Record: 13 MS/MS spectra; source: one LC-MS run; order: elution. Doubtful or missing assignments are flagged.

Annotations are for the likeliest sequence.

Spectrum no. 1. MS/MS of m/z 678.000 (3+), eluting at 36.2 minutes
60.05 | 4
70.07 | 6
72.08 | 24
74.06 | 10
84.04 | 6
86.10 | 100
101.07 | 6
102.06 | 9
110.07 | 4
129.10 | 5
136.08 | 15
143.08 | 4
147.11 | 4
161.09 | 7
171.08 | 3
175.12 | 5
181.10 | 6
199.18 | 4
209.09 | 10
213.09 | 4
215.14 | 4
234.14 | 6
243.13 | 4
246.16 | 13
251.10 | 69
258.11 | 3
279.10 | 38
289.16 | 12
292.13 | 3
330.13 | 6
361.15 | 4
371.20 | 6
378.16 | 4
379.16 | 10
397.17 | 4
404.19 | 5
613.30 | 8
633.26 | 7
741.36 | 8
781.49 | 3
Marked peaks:
- 86.10: immonium L/I
- 136.08: immonium Y
- 74.06: y1²⁺
- 209.09: b2-NH3
- 102.06: immonium E
- 741.36: y8
- 613.30: y6
- 371.20: y3
- 234.14: y2
- 84.04: immonium E-H2O
- 101.07: a1
- 70.07: immonium P
- 129.10: y1-H2O
- 215.14: int. TL
- 110.07: immonium H
- 60.05: immonium S
- 243.13: int. IE
- 397.17: b4-NH3
- 147.11: y1
- 258.11: int. QE
- 292.13: int. YQ
Best match: QPSTYQETLIEGAGGQHSK via the M+1 peak
Est. probability: 0.80
Observed mass: 2030.978 Da (M+1 peak)

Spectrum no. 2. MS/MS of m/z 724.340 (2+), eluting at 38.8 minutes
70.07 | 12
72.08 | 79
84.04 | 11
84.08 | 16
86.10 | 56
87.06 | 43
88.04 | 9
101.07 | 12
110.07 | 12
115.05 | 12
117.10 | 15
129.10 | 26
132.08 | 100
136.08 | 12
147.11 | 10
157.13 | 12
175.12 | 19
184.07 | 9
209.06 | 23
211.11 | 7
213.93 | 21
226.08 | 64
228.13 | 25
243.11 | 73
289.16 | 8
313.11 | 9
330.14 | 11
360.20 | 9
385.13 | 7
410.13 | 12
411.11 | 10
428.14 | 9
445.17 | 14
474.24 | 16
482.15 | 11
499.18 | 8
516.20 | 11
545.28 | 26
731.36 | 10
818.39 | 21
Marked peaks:
- 243.11: b2
- 226.08: b2-NH3
- 86.10: immonium L/I
- 87.06: a1
- 545.28: y5
- 818.39: y7
- 175.12: y1
- 474.24: y4
- 445.17: b4
- 101.07: immonium Q
- 84.04: immonium Q-NH3
- 516.20: b5
- 330.14: b3
- 731.36: y6
- 360.20: y3
- 88.04: immonium D
- 428.14: b4-NH3
- 313.11: b3-NH3
- 289.16: y2
- 499.18: b5-NH3
Best match: NQSDAISWANANR via the M+1 peak
Est. probability: 0.99
Elemental formula: C59H91N21O22; Observed mass: 1446.665 Da (M+1 peak)

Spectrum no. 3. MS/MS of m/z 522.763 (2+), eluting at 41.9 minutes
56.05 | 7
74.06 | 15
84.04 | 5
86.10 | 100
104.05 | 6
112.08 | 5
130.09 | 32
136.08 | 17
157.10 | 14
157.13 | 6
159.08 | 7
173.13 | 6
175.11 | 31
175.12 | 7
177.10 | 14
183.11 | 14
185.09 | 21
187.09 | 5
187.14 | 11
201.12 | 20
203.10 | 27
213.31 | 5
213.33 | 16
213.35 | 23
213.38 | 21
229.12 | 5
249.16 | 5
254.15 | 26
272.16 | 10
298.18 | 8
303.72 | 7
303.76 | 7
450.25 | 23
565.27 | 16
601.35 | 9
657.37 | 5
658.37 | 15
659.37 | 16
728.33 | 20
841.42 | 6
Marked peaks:
- 86.10: immonium L/I
- 175.11: a2
- 203.10: b2
- 450.25: y3
- 185.09: b2-H2O
- 728.33: y5
- 136.08: immonium Y
- 565.27: y4
- 74.06: a1
- 298.18: b3-H2O
- 175.12: y1
- 841.42: y6
- 84.04: immonium Q-NH3
Best match: TTLYDFQR via the M+1 peak
Est. probability: 0.99
Elemental formula: C47H70N12O15; Observed mass: 1043.511 Da (M+1 peak)

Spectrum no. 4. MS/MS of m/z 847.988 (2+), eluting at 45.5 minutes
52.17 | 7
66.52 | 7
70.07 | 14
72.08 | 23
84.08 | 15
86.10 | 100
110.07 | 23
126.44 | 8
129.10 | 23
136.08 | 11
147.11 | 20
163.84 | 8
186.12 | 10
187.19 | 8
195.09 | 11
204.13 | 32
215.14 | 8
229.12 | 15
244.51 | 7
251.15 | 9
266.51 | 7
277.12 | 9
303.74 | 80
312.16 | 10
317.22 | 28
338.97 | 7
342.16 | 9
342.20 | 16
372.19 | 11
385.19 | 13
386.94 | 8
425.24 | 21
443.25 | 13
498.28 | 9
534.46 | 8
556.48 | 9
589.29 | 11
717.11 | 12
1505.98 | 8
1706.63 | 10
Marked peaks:
- 86.10: immonium L/I
- 204.13: y2
- 317.22: y3
- 72.08: immonium V
- 129.10: y1-H2O
- 110.07: immonium H
- 425.24: b4-H2O
- 147.11: y1
- 342.20: b3
- 84.08: immonium K-NH3
- 229.12: b2
- 70.07: immonium P
- 443.25: b4
- 385.19: int. PGMV
- 186.12: y2-H2O
- 251.15: int. LH
Best match: IDLTLHTAKPGMVIGK via the M+1 peak
Est. probability: 0.90
Elemental formula: C76H132N20O21S; Observed mass: 1693.961 Da (M+1 peak)

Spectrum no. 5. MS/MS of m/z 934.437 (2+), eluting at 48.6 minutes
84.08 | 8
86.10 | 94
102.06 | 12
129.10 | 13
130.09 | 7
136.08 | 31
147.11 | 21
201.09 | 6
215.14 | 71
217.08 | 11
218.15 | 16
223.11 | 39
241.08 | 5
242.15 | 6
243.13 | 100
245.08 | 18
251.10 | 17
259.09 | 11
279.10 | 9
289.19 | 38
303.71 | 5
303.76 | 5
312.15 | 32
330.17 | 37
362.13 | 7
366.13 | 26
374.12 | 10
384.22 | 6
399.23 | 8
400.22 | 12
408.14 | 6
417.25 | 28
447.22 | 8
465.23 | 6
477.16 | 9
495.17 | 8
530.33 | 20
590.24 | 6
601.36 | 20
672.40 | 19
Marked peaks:
- 243.13: b2
- 86.10: immonium L/I
- 215.14: a2
- 223.11: int. SY-CO
- 289.19: y3
- 330.17: b3
- 312.15: b3-H2O
- 136.08: immonium Y
- 417.25: y4
- 366.13: int. SYD
- 147.11: y1
- 530.33: y5
- 601.36: y6
- 672.40: y7
- 245.08: int. DE
- 251.10: int. SY
- 218.15: y2
- 129.10: y1-H2O
- 400.22: y4-NH3
- 102.06: immonium E
- 217.08: int. ES
- 259.09: int. EE
- 374.12: int. DEE
- 279.10: int. YD
- 495.17: int. ESYD
- 399.23: y4-H2O
- 84.08: immonium K-NH3
- 130.09: y1-NH3
- 242.15: int. LQ
- 408.14: int. YDE
- 590.24: b5-H2O
- 201.09: int. EA
- 384.22: int. AALQ
- 241.08: int. EE-H2O
Best match: LESYDEEEAEAALQAAK via the M+1 peak
Est. probability: 0.99
Elemental formula: C79H123N19O33; Observed mass: 1866.859 Da (M+1 peak)

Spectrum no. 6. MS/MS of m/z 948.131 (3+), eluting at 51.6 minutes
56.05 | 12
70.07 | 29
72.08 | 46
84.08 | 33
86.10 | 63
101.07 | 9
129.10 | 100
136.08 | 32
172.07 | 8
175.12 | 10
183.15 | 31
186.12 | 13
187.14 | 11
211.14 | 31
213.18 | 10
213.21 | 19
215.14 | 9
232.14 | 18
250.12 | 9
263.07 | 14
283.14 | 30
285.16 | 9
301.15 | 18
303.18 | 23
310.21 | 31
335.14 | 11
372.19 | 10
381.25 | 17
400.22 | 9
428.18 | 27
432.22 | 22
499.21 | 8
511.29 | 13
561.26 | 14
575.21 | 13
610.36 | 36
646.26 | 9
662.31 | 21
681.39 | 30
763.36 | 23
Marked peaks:
- 86.10: immonium L/I
- 72.08: immonium V
- 610.36: b6
- 84.08: immonium K-NH3
- 136.08: immonium Y
- 310.21: int. PIV
- 211.14: int. PI
- 183.15: int. PI-CO
- 283.14: b3-H2O
- 681.39: b7
- 70.07: immonium P
- 428.18: int. PSQD
- 303.18: y3
- 763.36: y7
- 432.22: y4
- 662.31: y6
- 301.15: b3
- 232.14: y2
- 381.25: int. PIVA
- 263.07: int. DM(ox)
- 561.26: y5
- 186.12: int. GK
- 511.29: b5
- 575.21: int. PSQDM(ox)
- 187.14: int. LT-CO
- 335.14: int. GNY
- 175.12: y1
- 285.16: int. IGN
- 215.14: int. LT
- 101.07: immonium Q
- 172.07: int. GN
Best match: DGKPIVAPSQDM(ox)VIGNYYLTTEEAGR via the M+2 peak
Est. probability: 0.80
Alternatives: DGKPIVAPSQDM(ox)VIGN(deam)YYLTTEEAGR via the M+1 peak, probability 0.05
Deamidation and a 13C precursor both add about 1 Da.
Observed mass: 2841.371 Da (M+2 peak)

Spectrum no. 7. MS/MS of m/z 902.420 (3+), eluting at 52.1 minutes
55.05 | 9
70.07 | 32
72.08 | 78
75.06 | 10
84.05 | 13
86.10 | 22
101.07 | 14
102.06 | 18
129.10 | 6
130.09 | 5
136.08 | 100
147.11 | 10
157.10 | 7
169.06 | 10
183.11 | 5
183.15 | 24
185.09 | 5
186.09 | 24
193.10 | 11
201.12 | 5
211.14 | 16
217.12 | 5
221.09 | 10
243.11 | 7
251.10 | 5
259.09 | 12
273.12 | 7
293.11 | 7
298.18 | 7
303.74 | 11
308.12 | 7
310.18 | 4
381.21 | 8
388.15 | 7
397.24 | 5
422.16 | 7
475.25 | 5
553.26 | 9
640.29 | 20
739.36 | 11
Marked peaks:
- 136.08: immonium Y
- 72.08: immonium V
- 70.07: immonium P
- 183.15: int. PI-CO
- 186.09: b2
- 86.10: immonium L/I
- 640.29: y6
- 102.06: immonium E
- 211.14: int. PI
- 101.07: immonium Q
- 84.05: immonium E-H2O
- 259.09: int. EE
- 193.10: int. GY-CO
- 739.36: y7
- 147.11: y1
- 169.06: b2-NH3
- 221.09: int. GY
- 553.26: y5
- 381.21: y3
- 388.15: b4
- 308.12: int. GYS
- 293.11: int. YE
- 273.12: b3
- 243.11: int. NQ
- 422.16: int. YEE
- 157.10: int. VG
- 298.18: int. SPI
- 129.10: y1-H2O
- 251.10: int. YS
- 475.25: y9²⁺
- 185.09: int. SP
- 397.24: int. SPIV
- 130.09: y1-NH3
- 310.18: y2
Best match: GQSDGQLNQYEEVGYSPIVSGDAYK via the M+1 peak
Est. probability: 0.90
Elemental formula: C117H174N30O44; Observed mass: 2704.238 Da (M+1 peak)

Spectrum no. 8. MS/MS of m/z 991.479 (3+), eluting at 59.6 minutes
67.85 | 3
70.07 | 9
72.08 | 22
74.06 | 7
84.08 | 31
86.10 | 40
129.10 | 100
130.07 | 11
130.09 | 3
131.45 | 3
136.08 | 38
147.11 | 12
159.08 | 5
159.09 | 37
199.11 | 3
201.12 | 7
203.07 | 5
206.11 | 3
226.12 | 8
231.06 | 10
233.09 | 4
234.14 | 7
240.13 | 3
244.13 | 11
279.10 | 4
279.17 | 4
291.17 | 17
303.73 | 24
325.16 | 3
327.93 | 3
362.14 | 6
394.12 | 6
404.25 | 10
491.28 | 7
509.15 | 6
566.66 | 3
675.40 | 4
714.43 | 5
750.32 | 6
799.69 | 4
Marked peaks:
- 129.10: y1-H2O
- 86.10: immonium L/I
- 136.08: immonium Y
- 159.09: immonium W
- 84.08: immonium K-NH3
- 72.08: immonium V
- 291.17: y3
- 147.11: y1
- 244.13: int. DK
- 404.25: y4
- 231.06: b2
- 70.07: immonium P
- 491.28: y5
- 74.06: y1²⁺
- 234.14: y2
- 201.12: int. SI
- 509.15: b4
- 362.14: int. TME
- 394.12: b3
- 750.32: b6
- 203.07: a2
- 675.40: y7
- 279.10: int. DY
- 233.09: int. TM
- 130.09: y1-NH3
Best match: DDYDKLTMEVWTN(deam)GSIKPSDALSLGSK via the M+1 peak
Est. probability: 0.90
Elemental formula: C129H203N31O47S; Observed mass: 2971.415 Da (M+1 peak)

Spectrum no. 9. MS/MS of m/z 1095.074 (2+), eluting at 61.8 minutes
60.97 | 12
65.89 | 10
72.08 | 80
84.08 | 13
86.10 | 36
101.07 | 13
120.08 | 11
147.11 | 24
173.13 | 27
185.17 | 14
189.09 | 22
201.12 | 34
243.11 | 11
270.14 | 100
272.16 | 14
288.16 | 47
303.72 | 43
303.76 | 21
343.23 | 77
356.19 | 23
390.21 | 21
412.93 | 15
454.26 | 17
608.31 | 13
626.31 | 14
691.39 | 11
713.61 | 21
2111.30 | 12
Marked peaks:
- 270.14: b3-H2O
- 72.08: immonium V
- 343.23: y3
- 288.16: b3
- 86.10: immonium L/I
- 201.12: int. TV
- 173.13: int. TV-CO
- 147.11: y1
- 356.19: int. IGNA
- 189.09: b2
- 454.26: y4-NH3
- 626.31: b7-NH3
- 84.08: immonium K-NH3
- 101.07: immonium Q
- 243.11: int. GNA
Best match: STVIGNALANLAEENGYQPVK via the M+1 peak
Est. probability: 0.80
Alternatives: STVIGNALANLAEEN(deam)GYQPVK, probability 0.05
Deamidation and a 13C precursor both add about 1 Da.
Observed mass: 2188.133 Da (M+1 peak)

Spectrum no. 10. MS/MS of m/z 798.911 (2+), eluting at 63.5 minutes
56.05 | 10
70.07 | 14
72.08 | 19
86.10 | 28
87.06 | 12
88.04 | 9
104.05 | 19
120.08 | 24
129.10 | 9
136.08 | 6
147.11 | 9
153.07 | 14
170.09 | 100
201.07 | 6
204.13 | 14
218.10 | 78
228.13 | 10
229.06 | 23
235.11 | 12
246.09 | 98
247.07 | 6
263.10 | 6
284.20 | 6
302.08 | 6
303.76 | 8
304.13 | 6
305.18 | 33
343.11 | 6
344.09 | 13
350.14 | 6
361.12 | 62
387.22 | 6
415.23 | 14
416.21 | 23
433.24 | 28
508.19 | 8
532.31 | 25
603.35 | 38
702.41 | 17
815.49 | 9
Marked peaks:
- 246.09: b2
- 218.10: a2
- 361.12: b3
- 603.35: y6
- 305.18: y3
- 86.10: immonium L/I
- 433.24: y4
- 532.31: y5
- 120.08: immonium F
- 229.06: b2-NH3
- 416.21: y4-NH3
- 72.08: immonium V
- 104.05: immonium M
- 702.41: y7
- 204.13: y2
- 415.23: y4-H2O
- 344.09: b3-NH3
- 87.06: a1
- 235.11: int. FS
- 228.13: int. VQ
- 88.04: immonium D
- 129.10: y1-H2O
- 147.11: y1
- 508.19: b4
- 247.07: int. MD
- 350.14: int. DFS
- 343.11: b3-H2O
- 263.10: int. DF
- 284.20: int. LVA
- 387.22: int. SSVL
Best match: NMDFSSVLVAVQTGK via the M+1 peak
Est. probability: 0.99
Elemental formula: C69H114N18O23S; Observed mass: 1595.807 Da (M+1 peak)

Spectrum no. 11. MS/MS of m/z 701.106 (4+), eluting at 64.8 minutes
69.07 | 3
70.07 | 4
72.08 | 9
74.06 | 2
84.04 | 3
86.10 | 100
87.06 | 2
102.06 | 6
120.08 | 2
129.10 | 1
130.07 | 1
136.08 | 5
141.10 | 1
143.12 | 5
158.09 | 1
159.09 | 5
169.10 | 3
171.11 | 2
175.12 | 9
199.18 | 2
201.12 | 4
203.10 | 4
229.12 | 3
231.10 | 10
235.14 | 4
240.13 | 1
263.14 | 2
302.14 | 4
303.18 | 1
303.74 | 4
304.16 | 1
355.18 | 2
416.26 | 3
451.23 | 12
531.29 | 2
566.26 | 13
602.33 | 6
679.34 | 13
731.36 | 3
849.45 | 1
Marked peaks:
- 86.10: immonium L/I
- 679.34: y5
- 566.26: y4
- 451.23: y3
- 231.10: b2
- 175.12: y1
- 102.06: immonium E
- 143.12: int. IG-CO
- 136.08: immonium Y
- 159.09: immonium W
- 201.12: int. DL-CO
- 203.10: a2
- 70.07: immonium P
- 302.14: b3
- 229.12: int. DL
- 84.04: immonium E-H2O
- 169.10: int. AP
- 120.08: immonium F
- 171.11: int. IG
- 74.06: a1
- 355.18: int. PAW
- 849.45: y7
- 141.10: int. AP-CO
- 158.09: y1-NH3
- 304.16: y2
- 240.13: int. APA
Best match: TEAPAWLKPHYEIGEDLGILDFER via the M+2 peak
Est. probability: 0.90
Elemental formula: C129H191N31O39; Observed mass: 2800.395 Da (M+2 peak)

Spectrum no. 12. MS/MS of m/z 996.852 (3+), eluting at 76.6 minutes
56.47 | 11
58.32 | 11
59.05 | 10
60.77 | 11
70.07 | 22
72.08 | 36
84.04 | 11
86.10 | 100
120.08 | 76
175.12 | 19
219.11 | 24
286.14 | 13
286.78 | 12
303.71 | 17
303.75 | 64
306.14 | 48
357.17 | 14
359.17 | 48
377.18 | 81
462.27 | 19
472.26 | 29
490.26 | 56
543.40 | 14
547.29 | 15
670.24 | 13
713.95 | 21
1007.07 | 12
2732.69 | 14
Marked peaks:
- 86.10: immonium L/I
- 377.18: b4
- 120.08: immonium F
- 490.26: b5
- 359.17: b4-H2O
- 306.14: b3
- 72.08: immonium V
- 472.26: b5-H2O
- 219.11: int. AF
- 70.07: immonium P
- 175.12: y1
- 462.27: a5
- 547.29: y5
- 357.17: int. LEN
- 286.14: int. VGE
- 84.04: immonium E-H2O
Best match: SAFALVGEVAQGPLENAIHTVATYGLSDR via the M+2 peak
Est. probability: 0.40
Observed mass: 2987.534 Da (M+2 peak)

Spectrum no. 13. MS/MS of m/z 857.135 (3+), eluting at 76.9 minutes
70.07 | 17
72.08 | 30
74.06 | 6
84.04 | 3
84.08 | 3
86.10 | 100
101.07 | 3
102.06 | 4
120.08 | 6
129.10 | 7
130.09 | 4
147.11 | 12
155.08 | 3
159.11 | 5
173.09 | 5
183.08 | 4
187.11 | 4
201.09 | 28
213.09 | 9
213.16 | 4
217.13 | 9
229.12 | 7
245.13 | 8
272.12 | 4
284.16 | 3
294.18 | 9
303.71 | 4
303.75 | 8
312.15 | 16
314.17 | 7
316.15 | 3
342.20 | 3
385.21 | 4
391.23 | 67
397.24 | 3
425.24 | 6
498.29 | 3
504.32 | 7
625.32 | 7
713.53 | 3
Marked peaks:
- 86.10: immonium L/I
- 391.23: y3
- 72.08: immonium V
- 201.09: b2
- 70.07: immonium P
- 312.15: int. PDV
- 147.11: y1
- 213.09: int. PD
- 294.18: y2
- 504.32: y4
- 129.10: y1-H2O
- 314.17: b3
- 229.12: int. LN(deam)
- 625.32: b6
- 120.08: immonium F
- 425.24: int. LPDV
- 74.06: y1²⁺
- 173.09: a2
- 159.11: int. SV-CO
- 102.06: a1
- 130.09: y1-NH3
- 385.21: int. VLN(deam)G
- 272.12: int. N(deam)GV
- 183.08: b2-H2O
- 187.11: int. SV
- 213.16: int. VL
- 316.15: int. SVE
- 84.08: immonium K-NH3
- 342.20: int. ILD
- 84.04: immonium E-H2O
Best match: EALPDVLN(deam)GVILDTGGASVELIPFK via the M+1 peak
Est. probability: 0.75
Observed mass: 2568.383 Da (M+1 peak)

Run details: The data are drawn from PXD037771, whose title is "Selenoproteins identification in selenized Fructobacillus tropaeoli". The sample is from Fructobacillus tropaeoli. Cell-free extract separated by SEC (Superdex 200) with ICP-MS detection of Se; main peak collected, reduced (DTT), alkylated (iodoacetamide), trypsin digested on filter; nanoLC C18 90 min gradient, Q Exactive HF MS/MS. Conditions of this sample: strain: CRL 2034; material: cell-free extract; medium: MRSf; time: 24 h growth; extract: size-exclusion chromatography selenium peak fraction, trypsin digest. Proteins were digested with trypsin. Tandem mass spectra were obtained on Q Exactive HF by means of HCD fragmentation.